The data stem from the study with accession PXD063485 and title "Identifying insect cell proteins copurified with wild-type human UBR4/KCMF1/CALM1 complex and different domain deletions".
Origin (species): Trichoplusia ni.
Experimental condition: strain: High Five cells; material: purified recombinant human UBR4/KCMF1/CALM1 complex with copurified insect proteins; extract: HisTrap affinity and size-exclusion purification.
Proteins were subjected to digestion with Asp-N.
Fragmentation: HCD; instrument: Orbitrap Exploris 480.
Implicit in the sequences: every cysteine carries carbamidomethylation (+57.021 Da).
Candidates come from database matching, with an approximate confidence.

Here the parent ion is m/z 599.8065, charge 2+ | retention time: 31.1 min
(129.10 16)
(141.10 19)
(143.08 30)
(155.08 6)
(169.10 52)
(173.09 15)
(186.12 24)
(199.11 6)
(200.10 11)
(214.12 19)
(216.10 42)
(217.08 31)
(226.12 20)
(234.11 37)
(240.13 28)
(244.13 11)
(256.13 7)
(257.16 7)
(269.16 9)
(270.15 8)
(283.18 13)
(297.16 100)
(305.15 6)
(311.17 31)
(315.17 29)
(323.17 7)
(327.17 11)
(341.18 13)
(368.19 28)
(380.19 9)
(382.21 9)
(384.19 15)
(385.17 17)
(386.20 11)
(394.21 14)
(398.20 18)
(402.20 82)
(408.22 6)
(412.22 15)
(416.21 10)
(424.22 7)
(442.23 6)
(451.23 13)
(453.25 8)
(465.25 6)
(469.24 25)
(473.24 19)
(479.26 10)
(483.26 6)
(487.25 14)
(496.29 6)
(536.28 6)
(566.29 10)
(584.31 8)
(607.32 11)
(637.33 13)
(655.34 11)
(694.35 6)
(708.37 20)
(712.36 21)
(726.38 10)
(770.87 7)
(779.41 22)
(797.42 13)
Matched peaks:
ion	m/z
y2 +QS	234.11
y3 +A	305.15
y4 +P	402.20
y5 +A	473.24
y8 +PAA	712.36
b2 +AA	143.08
b3 +A	214.12
b4 +T	315.17
b5 +A	386.20
b6 +T	487.25
b7 +P	584.31
b8 +A	655.34
b9 +A	726.38
b10 +A	797.42
y2-H2O	216.10
y2-NH3	217.08
y4-H2O	384.19
y4-NH3	385.17
y8-H2O	694.35
b4-H2O	297.16
b5-H2O	368.19
b6-H2O	469.24
b7-H2O	566.29
b8-H2O	637.33
b9-H2O	708.37
b10-H2O	779.41
a3	186.12
int(PA-CO)	141.10
int(AT-H2O)	155.08
int(PA)	169.10
int(AT)	173.09
int(TP)	199.11
int(AQ)	200.10
int(AAT-H2O)	226.12
int(PAA)	240.13
int(AAT)	244.13
int(ATP)	270.15
int(PAAA)	311.17
int(ATPA)	341.18
int(PAAAP)	408.22
int(PAAAPA)	479.26
Proposed sequence: AAATATPAAAPAQS [very high]
Mods: none
Elemental formula: C50H83N15O19
Calculated mass: 1197.5990 Da
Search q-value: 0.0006
Species: Trichoplusia ni
Precursor neutral mass: 1197.598 Da
Cleavage: one end was not made by the enzyme
Order not fixed by the main ion series: Q13-S14